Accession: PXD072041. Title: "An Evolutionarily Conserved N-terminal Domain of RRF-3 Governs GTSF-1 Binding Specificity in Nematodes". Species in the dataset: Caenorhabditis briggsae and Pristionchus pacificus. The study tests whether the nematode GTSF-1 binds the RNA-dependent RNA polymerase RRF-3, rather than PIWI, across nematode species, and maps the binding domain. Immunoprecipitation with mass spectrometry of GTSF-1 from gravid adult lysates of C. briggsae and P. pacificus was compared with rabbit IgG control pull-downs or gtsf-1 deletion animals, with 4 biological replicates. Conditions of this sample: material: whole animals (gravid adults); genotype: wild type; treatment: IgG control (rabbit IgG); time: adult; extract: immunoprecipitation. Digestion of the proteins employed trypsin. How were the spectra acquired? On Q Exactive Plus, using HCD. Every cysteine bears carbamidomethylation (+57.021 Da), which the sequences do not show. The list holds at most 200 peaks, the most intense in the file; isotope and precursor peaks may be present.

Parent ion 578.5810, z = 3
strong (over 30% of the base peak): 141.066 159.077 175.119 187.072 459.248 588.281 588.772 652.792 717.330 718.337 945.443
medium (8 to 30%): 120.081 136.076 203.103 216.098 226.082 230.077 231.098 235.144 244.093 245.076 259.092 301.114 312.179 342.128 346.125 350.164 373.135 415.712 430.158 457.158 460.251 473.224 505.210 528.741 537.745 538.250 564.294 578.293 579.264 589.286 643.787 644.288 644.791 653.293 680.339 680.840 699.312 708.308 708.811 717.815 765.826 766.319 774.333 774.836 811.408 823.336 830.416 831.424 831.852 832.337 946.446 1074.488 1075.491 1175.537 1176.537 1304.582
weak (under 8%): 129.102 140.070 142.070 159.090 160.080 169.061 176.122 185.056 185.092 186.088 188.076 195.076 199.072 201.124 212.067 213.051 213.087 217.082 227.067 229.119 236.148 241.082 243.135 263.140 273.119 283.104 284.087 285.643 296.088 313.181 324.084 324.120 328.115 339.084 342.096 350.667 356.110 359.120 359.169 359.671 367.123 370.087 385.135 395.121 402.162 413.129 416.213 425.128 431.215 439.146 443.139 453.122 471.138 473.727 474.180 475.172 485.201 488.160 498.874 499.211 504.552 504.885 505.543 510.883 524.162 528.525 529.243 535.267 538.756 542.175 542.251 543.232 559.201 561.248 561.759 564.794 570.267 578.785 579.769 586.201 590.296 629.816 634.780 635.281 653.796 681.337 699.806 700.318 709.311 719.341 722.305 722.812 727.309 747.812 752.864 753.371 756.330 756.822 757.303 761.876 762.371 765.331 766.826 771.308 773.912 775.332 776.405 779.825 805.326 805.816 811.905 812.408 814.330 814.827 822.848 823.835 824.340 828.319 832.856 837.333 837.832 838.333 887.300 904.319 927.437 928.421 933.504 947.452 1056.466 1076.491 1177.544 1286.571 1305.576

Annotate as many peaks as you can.
m/z 120.081: imm F
m/z 159.077: a(2)+
m/z 160.080: a(2)+ isotope
m/z 169.061: b(2)-H2O+
m/z 175.119: y(1)+
m/z 176.122: y(1)+ isotope
m/z 187.072: b(2)+
m/z 188.076: b(2)+ isotope
m/z 201.124: DI-CO internal
m/z 203.103: ET-CO internal
m/z 213.087: ET-H2O internal
m/z 216.098: NE-CO internal
m/z 217.082: ED-CO internal
m/z 226.082: NE-H2O internal
m/z 227.067: ED-H2O internal
m/z 229.119: DI internal
m/z 230.077: DN internal
m/z 231.098: ET internal
m/z 241.082: EE-H2O internal
m/z 243.135: IE internal
m/z 244.093: NE internal
m/z 245.076: ED internal
m/z 259.092: EE internal
m/z 273.119: a(3)+
m/z 283.104: b(3)-H2O+
m/z 284.087: b(3)-NH3+
m/z 285.643: y(4)-H2O++
m/z 301.114: b(3)+
m/z 312.179: y(2)+
m/z 313.181: y(2)+ isotope
m/z 328.115: TED-H2O internal
m/z 346.125: TED internal
m/z 350.164: y(5)-H2O++
m/z 350.667: y(5)-H2O++ isotope
m/z 359.120: DNE internal
m/z 359.169: y(5)++
m/z 359.671: y(5)++ isotope
m/z 373.135: NEE internal
m/z 402.162: a(4)+
m/z 413.129: b(4)-NH3+
m/z 415.712: y(6)++
m/z 416.213: y(6)++ isotope
m/z 430.158: b(4)+
m/z 459.248: y(3)+
m/z 460.251: y(3)+ isotope
m/z 473.224: y(7)++
m/z 473.727: y(7)++ isotope
m/z 474.180: NEET internal
m/z 488.160: DNEE internal
m/z 528.741: y(8)-H2O++
m/z 529.243: y(8)-H2O++ isotope
m/z 537.745: y(8)++
m/z 538.250: y(8)++ isotope
m/z 538.756: y(8)++ 2nd isotope
m/z 542.175: b(5)-NH3+
m/z 559.201: b(5)+
m/z 643.787: y(10)-H2O++
m/z 644.288: y(10)-H2O++ isotope
m/z 644.791: y(10)-H2O++ 2nd isotope
m/z 652.792: y(10)++
m/z 653.293: y(10)++ isotope
m/z 653.796: y(10)++ 2nd isotope
m/z 708.308: y(11)-H2O++
m/z 708.811: y(11)-H2O++ isotope
m/z 709.311: y(11)-H2O++ 2nd isotope
m/z 717.330: y(5)+
m/z 718.337: y(5)+ isotope
m/z 719.341: y(5)+ 2nd isotope
m/z 765.331: y(12)-H2O++
m/z 765.826: y(12)-NH3++
m/z 771.308: b(13)-H2O++
m/z 774.333: y(12)++
m/z 774.836: y(12)++ isotope
m/z 775.332: y(12)++ 2nd isotope
m/z 822.848: y(13)-H2O++
m/z 823.336: y(13)-NH3++
m/z 823.835: y(13)-NH3++ isotope
m/z 824.340: y(13)-NH3++ 2nd isotope
m/z 830.416: y(6)+
m/z 831.424: y(6)+ isotope
m/z 831.852: y(13)++
m/z 887.300: b(8)-NH3+
m/z 904.319: b(8)+
m/z 927.437: y(7)-H2O+
m/z 928.421: y(7)-NH3+
m/z 945.443: y(7)+
m/z 946.446: y(7)+ isotope
m/z 947.452: y(7)+ 2nd isotope
m/z 1056.466: y(8)-H2O+
m/z 1074.488: y(8)+
m/z 1075.491: y(8)+ isotope
m/z 1076.491: y(8)+ 2nd isotope
m/z 1175.537: y(9)+
m/z 1176.537: y(9)+ isotope
m/z 1177.544: y(9)+ 2nd isotope
m/z 1286.571: y(10)-H2O+
m/z 1304.582: y(10)+
m/z 1305.576: y(10)+ isotope

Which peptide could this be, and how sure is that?
ADNEETEDIEEFHR, firm, 99%

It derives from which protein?
Vit-6 (WBGene00278499, A0A2A6BXK3, Pristionchus pacificus), residues 1555 to 1568 (shared; other genes: 1).

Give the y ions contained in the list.
y1, y2, y3, y5, y6, y7, y8, y9, y10, y12 and y13.

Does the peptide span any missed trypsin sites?
No missed cleavages.

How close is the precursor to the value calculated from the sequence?
The error is +2.0 ppm, given a calculated m/z of 578.5798.